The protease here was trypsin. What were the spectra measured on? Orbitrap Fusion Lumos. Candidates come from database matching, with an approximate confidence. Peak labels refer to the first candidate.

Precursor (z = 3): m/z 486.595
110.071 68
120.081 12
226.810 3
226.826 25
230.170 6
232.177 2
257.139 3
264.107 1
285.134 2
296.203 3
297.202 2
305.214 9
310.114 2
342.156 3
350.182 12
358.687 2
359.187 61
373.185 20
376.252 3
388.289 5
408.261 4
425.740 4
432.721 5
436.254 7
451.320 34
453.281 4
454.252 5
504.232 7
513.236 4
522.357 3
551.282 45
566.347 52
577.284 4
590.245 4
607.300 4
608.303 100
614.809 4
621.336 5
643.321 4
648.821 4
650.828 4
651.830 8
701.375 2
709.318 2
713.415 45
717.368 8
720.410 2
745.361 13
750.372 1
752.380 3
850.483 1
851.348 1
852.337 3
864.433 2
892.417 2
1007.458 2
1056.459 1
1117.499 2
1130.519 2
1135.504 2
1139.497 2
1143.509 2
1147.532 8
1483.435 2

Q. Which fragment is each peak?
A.
y1 +K(tmtpro): 451.320
y2 +D: 566.347
y3 +F: 713.415
y4(2+) +H: 425.740
y5(2+) +G: 454.252
b1 +(tmtpro)-M: 436.254
b2 +D: 551.282
b3 +G: 608.303
b4 +H: 745.361
b4(2+): 373.185
b6 +FD: 1007.458
b6(2+): 504.232
a1: 408.261
a4: 717.368
internal-HF-CO: 257.139
internal-HF: 285.134
internal-DGH: 310.114
internal-GHF: 342.156
imm(H): 110.071
imm(F): 120.081
intact tag: 305.214

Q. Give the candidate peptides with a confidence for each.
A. (tmtpro)-MDGHFDK(tmtpro) (0.99)

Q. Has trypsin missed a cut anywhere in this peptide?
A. None present.

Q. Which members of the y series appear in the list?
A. y1, y2, y3, y4 and y5.

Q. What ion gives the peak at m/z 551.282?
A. At m/z 551.282: b2, corresponding to the first 2 residues (MD), charge 1+.

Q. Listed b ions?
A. b1, b2, b3, b4 and b6.